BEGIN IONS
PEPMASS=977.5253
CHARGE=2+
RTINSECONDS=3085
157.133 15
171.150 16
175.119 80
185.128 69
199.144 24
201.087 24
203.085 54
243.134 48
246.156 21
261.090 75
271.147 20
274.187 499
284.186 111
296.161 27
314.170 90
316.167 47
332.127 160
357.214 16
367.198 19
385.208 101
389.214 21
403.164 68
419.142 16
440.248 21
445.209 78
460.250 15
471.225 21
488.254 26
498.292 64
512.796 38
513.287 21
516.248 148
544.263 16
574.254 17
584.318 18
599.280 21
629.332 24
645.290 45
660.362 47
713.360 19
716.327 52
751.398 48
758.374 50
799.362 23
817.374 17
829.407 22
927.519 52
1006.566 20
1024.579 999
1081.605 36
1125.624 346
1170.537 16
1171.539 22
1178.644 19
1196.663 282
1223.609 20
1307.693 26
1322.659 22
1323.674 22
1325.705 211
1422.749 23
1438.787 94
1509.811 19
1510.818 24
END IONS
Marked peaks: {"y1": 175.119, "y2": 274.187, "y3": 389.214, "y4": 460.250, "y6": 660.362, "y9": 927.519, "y10": 1024.579, "y10^2": 512.796, "y11": 1125.624, "y12": 1196.663, "y13": 1325.705, "y14": 1438.787, "y15": 1509.811, "b2": 185.128, "b3": 316.167, "b4": 445.209, "b5": 516.248, "b6": 629.332, "b7": 758.374, "b8": 829.407, "y10-18": 1006.566, "y12-18": 1178.644, "y13-18": 1307.693, "a2": 157.133, "a5": 488.254, "int(EA)": 201.087, "int(AM)": 203.085, "int(LE)": 243.134, "int(ME)": 261.090, "int(TPP)": 296.161, "int(EAL)": 314.170, "int(AME)": 332.127, "int(ATPP)": 367.198, "int(ALEA)": 385.208, "int(AMEA)": 403.164, "y15 iso1": 1510.818}
Interpretation: LAMEALEATPPAVTVADVR (90%)
Monoisotopic mass: 1953.0241 Da
Error: +6.1 ppm
Bond coverage: 14 of 18
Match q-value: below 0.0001
Source protein: Lipoprotein (MXAN_6381, Q1CYL8)
Taxon: Myxococcus xanthus
Residues whose order the peaks leave open: L1-A2, P11-V13, T14-V15

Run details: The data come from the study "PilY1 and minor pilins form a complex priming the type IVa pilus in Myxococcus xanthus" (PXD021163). Material from Myxococcus xanthus DK 1622 was analysed. Sample conditions: strain: DK1622 derivative. Protease: trypsin. The instrument was Q Exactive.